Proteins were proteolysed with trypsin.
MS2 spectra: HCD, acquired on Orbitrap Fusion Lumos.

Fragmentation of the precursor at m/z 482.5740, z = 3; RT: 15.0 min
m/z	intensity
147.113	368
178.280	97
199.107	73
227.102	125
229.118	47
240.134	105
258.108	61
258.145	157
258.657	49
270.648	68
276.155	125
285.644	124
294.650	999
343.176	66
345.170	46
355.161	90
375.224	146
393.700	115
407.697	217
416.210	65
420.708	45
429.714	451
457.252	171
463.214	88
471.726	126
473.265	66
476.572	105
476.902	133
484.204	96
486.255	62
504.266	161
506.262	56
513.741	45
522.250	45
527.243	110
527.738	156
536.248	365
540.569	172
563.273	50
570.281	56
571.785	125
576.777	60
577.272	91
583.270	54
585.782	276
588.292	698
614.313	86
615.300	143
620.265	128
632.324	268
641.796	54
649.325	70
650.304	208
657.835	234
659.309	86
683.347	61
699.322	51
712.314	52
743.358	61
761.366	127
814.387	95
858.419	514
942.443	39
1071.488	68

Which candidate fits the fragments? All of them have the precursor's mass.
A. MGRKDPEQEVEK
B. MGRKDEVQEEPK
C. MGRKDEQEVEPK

The answer is A. Matched fragment ions of the b and y series: 22 for A, 9 for B and 9 for C.

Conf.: 0.99
Fragment ions: 147.113 is y1; 199.107 is internal PE-CO; 227.102 is internal PE; 229.118 is internal EV; 258.108 is internal EQ; 258.145 is y2-H2O; 276.155 is y2; 285.644 is b5-H2O^2+; 294.650 is b5^2+; 343.176 is b6^2+; 345.170 is b3; 355.161 is internal PEQ; 375.224 is y3; 407.697 is b7^2+; 420.708 is y7-H2O^2+; 429.714 is y7^2+; 457.252 is internal GRKD; 463.214 is b8-NH3^2+; 471.726 is b8^2+; 473.265 is b4; 476.572 is parent-H2O^3+; 476.902 is parent-NH3^3+; 484.204 is internal PEQE; 486.255 is y4-H2O; 504.266 is y4; 527.243 is b9-H2O^2+; 527.738 is b9-NH3^2+; 536.248 is b9^2+; 570.281 is b5-H2O; 576.777 is b10-H2O^2+; 577.272 is b10-NH3^2+; 583.270 is internal PEQEV; 585.782 is b10^2+; 588.292 is b5; 614.313 is y5-H2O; 615.300 is y5-NH3; 632.324 is y5; 641.796 is b11-NH3^2+; 649.325 is y11-NH3^2+; 650.304 is b11^2+; 657.835 is y11^2+; 712.314 is internal PEQEVE; 743.358 is y6-H2O; 761.366 is y6; 814.387 is b7; 858.419 is y7; 942.443 is b8; 1071.488 is b9